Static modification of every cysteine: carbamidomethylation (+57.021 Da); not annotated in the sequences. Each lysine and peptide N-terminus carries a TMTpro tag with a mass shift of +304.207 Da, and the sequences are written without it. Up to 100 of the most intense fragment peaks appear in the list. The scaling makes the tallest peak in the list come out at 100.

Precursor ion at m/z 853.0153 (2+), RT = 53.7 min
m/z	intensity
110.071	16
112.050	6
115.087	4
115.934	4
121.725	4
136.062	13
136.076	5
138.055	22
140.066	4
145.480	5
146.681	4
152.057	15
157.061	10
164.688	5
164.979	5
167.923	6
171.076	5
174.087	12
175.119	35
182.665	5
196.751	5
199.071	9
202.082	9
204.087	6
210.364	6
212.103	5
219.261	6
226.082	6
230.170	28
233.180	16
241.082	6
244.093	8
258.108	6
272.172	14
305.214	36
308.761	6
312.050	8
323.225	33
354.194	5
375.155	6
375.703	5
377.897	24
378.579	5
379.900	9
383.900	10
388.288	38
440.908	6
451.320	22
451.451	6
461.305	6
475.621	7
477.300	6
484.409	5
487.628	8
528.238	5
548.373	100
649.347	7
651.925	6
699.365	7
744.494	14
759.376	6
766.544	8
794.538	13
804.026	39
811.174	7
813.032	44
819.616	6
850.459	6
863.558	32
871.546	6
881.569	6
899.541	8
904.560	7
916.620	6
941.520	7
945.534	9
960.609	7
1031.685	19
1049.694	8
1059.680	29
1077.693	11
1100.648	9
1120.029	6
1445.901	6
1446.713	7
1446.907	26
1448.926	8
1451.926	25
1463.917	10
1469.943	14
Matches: {"GKS(ph)PVPK": 0.99}
Chemical formula: C56[13C]21H133N12[15N]6O21P | Calculated mass: 1704.0157 Da | Precursor mass error: +0.2 ppm | Share of listed intensity explained: 27% | Taxon: Homo sapiens | Residues whose order the peaks leave open: G1-K2, P4-V5
Assigned peaks:
y(1) 451.32
y(2) 548.37
y(4) 744.49
b(2) 794.54
b(3)-H3PO4 863.56
b(4)-H3PO4 960.61
b(5)-H3PO4 1059.68
a(2) 766.54
prec-H3PO4++ 804.03
intact tag 305.21

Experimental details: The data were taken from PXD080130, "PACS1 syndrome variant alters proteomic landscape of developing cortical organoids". Biological source: Homo sapiens. Cleaved with trypsin. The instrument in this experiment was Orbitrap Fusion Lumos; ions were fragmented by HCD.